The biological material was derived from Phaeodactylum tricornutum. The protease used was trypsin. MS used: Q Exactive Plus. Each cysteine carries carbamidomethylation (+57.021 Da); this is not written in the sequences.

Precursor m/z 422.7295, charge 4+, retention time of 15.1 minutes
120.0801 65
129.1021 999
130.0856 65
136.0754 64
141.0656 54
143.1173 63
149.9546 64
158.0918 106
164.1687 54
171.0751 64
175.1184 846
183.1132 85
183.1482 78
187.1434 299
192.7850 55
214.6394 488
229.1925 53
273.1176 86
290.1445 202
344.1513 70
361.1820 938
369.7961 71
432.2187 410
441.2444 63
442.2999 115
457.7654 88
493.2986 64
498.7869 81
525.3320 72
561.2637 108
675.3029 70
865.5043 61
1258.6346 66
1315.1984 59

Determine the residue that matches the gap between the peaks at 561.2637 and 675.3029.
The separation is 114.0392, consistent with asparagine (N) at residue mass 114.0429.

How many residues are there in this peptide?
Number of residues: 15.

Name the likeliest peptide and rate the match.
KVTITKNEVNEAADR
P(correct): 0.99
Alternatives: nothing close

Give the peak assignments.
y1 at 175.1184, y2 at 290.1445, y3 at 361.1820, y4 at 432.2187, y5 at 561.2637, y6 at 675.3029, b4 at 442.2999, b8++ at 457.7654, y1-NH3 at 158.0918, y2-NH3 at 273.1176, y3-NH3 at 344.1513, b5-H2O at 525.3320, b9-NH3++ at 498.7869

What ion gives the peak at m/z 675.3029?
The peak at m/z 675.3029 is y6: the last 6 residues (NEAADR), charge 1+.